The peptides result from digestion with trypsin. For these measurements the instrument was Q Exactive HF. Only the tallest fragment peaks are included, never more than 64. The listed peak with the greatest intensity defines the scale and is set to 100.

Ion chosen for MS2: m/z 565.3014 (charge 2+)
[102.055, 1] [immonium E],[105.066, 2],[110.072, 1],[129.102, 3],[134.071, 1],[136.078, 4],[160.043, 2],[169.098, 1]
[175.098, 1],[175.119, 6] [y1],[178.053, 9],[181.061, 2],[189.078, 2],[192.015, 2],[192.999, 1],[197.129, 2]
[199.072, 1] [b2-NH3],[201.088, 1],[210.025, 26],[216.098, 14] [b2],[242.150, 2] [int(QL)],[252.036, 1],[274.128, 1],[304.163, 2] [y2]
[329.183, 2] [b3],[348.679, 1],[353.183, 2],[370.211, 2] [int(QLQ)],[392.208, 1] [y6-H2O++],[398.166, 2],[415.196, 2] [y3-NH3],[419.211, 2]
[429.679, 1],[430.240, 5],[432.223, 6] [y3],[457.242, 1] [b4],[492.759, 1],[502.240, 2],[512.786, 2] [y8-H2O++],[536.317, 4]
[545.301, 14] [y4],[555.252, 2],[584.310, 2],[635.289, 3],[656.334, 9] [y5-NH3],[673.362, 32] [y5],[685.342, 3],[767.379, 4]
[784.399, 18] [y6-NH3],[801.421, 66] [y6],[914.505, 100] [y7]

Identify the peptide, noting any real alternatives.
SQLQQLQER
Chance of being right: 0.99

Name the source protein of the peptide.
Disease resistance R13L4/SHOC-2-like LRR domain-containing protein (CHLRE_04g231614v5, A0A2K3DUZ3), residues 37 to 45.

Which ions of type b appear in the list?
b2, b3 and b4.

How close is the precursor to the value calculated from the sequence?
Error -0.4 ppm vs. calculated m/z 565.3016.